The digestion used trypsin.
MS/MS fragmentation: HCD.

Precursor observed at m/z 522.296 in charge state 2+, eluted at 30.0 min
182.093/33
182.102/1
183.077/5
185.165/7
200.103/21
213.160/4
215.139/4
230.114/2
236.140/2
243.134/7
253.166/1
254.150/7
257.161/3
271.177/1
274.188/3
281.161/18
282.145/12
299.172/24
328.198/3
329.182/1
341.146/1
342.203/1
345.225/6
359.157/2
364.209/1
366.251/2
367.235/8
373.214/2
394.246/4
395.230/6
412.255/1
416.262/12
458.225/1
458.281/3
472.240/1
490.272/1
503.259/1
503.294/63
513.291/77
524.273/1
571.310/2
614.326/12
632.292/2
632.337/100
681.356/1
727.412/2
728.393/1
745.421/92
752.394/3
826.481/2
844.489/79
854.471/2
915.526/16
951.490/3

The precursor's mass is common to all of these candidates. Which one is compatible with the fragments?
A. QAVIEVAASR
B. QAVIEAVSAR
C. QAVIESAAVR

Option C. The number of matched b and y ions is 9 for A, 9 for B and 12 for C.

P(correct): 0.99
Annotation:
182.093,b2-H2O
183.077,b2-NH3
185.165,internal-VI-CO
200.103,b2
213.160,internal-VI
215.139,internal-IE-CO
230.114,internal-SAA
243.134,internal-IE
257.161,y2-NH3
271.177,a3
274.188,y2
281.161,b3-H2O
282.145,b3-NH3
299.172,b3
328.198,y3-NH3
329.182,internal-SAAV
342.203,internal-VIE
345.225,y3
359.157,internal-ESAA
364.209,y7-H2O²⁺
373.214,y7²⁺
394.246,b4-H2O
395.230,b4-NH3
412.255,b4
416.262,y4
503.294,y5
513.291,p-H2O²⁺
524.273,b5-NH3
614.326,y6-H2O
632.337,y6
681.356,b7-H2O
727.412,y7-H2O
728.393,y7-NH3
745.421,y7
752.394,b8-H2O
826.481,y8-H2O
844.489,y8
915.526,y9